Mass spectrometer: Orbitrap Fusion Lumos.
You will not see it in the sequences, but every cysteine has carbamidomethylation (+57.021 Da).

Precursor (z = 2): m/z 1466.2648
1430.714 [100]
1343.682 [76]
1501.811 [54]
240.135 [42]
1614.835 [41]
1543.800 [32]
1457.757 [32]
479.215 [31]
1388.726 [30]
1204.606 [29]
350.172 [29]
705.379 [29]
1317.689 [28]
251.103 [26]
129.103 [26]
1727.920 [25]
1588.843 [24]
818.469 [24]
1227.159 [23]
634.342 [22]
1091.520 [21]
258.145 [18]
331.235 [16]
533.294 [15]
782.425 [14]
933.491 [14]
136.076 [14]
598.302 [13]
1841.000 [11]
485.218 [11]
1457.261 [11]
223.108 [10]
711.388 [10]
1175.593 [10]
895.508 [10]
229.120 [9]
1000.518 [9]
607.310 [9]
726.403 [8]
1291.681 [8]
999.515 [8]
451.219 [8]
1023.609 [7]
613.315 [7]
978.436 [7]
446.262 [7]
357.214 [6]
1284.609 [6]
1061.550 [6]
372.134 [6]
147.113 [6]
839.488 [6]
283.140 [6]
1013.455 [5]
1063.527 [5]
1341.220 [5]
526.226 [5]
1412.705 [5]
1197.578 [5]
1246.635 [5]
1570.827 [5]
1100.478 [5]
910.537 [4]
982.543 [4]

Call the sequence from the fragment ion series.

A precursor at m/z 1466.2648 with charge 2+ means a neutral mass of 2930.515 Da.

y ladder as read from the C-terminus, with water plus a proton (19.018) as the base:
y1 147.113: +128.095 = K
y3 331.235: +184.122 = a gap, perhaps A + L/I
y4 446.262: +115.027 = D
y5 533.294: +87.032 = S
y6 634.342: +101.048 = T
y7 705.379: +71.037 = A
y8 818.469: +113.090 = L/I
y9 933.491: +115.022 = D
y10 1061.550: +128.059 = Q
y11 1175.593: +114.043 = N
y12 1246.635: +71.042 = A
y13 1343.682: +97.047 = P
y14 1430.714: +87.032 = S
y15 1543.800: +113.086 = L/I
y16 1614.835: +71.035 = A
y17 1727.920: +113.085 = L/I
y18 1841.000: +113.080 = L/I
Last y ion to whole peptide (MH+): 1090.52 = a gap, left open

b series, read from the N-terminus, beginning at a proton (1.007):
b2 251.103: +250.096 = a gap, perhaps S + Y
b3 350.172: +99.069 = V
b4 479.215: +129.043 = E
b5 607.310: +128.095 = K
b? 978.436: +371.126 = a gap, left open
b? 1091.520: +113.084 = L/I
b? 1204.606: +113.086 = L/I
b? 1317.689: +113.083 = L/I
b? 1388.726: +71.037 = A
b? 1501.811: +113.085 = L/I
b? 1588.843: +87.032 = S

These steps get as far as <gap 250.096>VEK<gap 371.126>LLLALSPANQDLATSD<gap 184.122>K, leaving the gaps open. Leu and Ile weigh the same, so both are written L.

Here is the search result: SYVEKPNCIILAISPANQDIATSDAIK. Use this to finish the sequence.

The gap of 250.096 is SY, calculated 250.095.
The gap of 371.126 is PNC(+57.02), calculated 371.126.
The gap of 184.122 is AI, calculated 184.121.
Whole peptide: calculated 2930.506 Da, measured 2930.515.

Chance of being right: 99%
Peak annotations: 147.113 y1 +K | 331.235 y3 +AI | 446.262 y4 +D | 533.294 y5 +S | 634.342 y6 +T | 705.379 y7 +A | 818.469 y8 +I | 933.491 y9 +D | 1061.550 y10 +Q | 1175.593 y11 +N | 1246.635 y12 +A | 1343.682 y13 +P | 1430.714 y14 +S | 1543.800 y15 +I | 1614.835 y16 +A | 1727.920 y17 +L | 1841.000 y18 +I | 1227.159 y23 2+ | 1291.681 y24 2+ +E | 1341.220 y25 2+ +V | 251.103 b2 +SY | 350.172 b3 +V | 479.215 b4 +E | 607.310 b5 +K | 978.436 b8 +PNC | 1091.520 b9 +I | 1204.606 b10 +I | 1317.689 b11 +L | 1388.726 b12 +A | 1501.811 b13 +I | 1588.843 b14 +S | 129.103 y1-H2O | 1412.705 y14-H2O | 1570.827 b14-H2O | 223.108 a2 | 451.219 a4 | 1063.527 a9 | 1457.261 precursor-H2O 2+ | 1457.757 precursor-NH3 2+ | 229.120 int. VE | 240.135 int. EK-H2O | 258.145 int. EK | 283.140 int. PAN | 357.214 int. VEK | 372.134 int. PNC | 485.218 int. PNCI | 526.226 int. PANQD | 598.302 int. PNCII | 711.388 int. PNCIIL | 136.076 immonium Y